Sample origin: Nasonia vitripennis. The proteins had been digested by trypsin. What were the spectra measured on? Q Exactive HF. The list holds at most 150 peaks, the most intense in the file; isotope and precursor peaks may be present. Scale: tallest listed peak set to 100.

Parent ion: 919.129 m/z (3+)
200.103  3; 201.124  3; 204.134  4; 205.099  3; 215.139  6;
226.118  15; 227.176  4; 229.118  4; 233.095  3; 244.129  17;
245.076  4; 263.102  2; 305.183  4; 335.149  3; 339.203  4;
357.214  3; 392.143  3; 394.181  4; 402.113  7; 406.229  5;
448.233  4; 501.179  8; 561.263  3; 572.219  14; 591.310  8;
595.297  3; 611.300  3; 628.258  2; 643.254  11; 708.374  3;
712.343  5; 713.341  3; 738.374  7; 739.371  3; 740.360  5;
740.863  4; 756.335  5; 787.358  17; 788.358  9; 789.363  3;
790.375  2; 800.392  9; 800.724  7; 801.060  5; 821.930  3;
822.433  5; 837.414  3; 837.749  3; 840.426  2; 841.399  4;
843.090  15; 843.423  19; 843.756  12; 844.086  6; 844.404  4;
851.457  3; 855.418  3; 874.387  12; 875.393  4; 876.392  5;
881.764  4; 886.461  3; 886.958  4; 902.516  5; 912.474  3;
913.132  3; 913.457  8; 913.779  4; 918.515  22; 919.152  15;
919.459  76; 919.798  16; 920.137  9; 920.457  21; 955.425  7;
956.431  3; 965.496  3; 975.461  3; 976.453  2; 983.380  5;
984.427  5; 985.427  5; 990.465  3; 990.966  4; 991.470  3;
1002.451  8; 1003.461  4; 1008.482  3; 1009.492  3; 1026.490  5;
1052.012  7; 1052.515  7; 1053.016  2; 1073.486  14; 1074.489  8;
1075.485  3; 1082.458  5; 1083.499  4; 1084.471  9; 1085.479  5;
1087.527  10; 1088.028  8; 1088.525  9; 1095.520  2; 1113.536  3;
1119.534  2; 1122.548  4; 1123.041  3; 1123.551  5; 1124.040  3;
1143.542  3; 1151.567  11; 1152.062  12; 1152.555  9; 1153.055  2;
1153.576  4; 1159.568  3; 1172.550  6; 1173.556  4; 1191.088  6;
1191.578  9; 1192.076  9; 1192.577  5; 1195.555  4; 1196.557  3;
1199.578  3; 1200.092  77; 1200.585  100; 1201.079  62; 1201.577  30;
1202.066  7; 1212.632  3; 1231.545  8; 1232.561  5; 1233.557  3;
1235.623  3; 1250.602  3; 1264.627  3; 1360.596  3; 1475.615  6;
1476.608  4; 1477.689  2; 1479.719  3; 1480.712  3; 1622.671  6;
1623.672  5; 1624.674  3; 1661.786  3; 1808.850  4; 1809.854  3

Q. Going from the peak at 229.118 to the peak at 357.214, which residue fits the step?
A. For a gap of 128.096, the match is lysine (K), with residue mass 128.095.

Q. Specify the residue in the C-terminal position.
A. Lysine, i.e. K.

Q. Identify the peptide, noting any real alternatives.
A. {"IDKPGAASEDELRNFFNLFGQTTGK": "secure, 99%"}

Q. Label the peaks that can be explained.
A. 200.10 -> int(GAA), 201.12 -> a2, 204.13 -> y2, 226.12 -> int(PGA), 229.12 -> b2, 305.18 -> y3, 339.20 -> b3-H2O, 357.21 -> b3, 406.23 -> y4, 591.31 -> y6, 738.37 -> y7, 739.37 -> y7 isotope, 740.36 -> b14-NH3^2, 740.86 -> b14-NH3^2 isotope, 800.39 -> y22^3, 800.72 -> y22^3 isotope, 801.06 -> y22^3 2nd isotope, 821.93 -> y14^2, 822.43 -> y14^2 isotope, 843.09 -> y23^3, 843.42 -> y23^3 isotope, 843.76 -> y23^3 2nd isotope, 844.09 -> y23^3 3rd isotope, 851.46 -> y8, 886.46 -> y15^2, 886.96 -> y15^2 isotope, 913.13 -> precursor-H2O^3, 913.46 -> precursor-NH3^3, 965.50 -> y9, 1008.48 -> y17^2, 1052.01 -> y18^2, 1052.52 -> y18^2 isotope, 1053.02 -> y18^2 2nd isotope, 1087.53 -> y19^2, 1088.03 -> y19^2 isotope, 1088.53 -> y19^2 2nd isotope, 1151.57 -> y21^2, 1152.06 -> y21^2 isotope, 1152.56 -> y21^2 2nd isotope, 1153.06 -> y21^2 3rd isotope, 1191.09 -> y22-H2O^2, 1200.09 -> y22^2, 1200.59 -> y22^2 isotope, 1201.08 -> y22^2 2nd isotope, 1201.58 -> y22^2 3rd isotope, 1479.72 -> b14-NH3, 1480.71 -> b14-NH3 isotope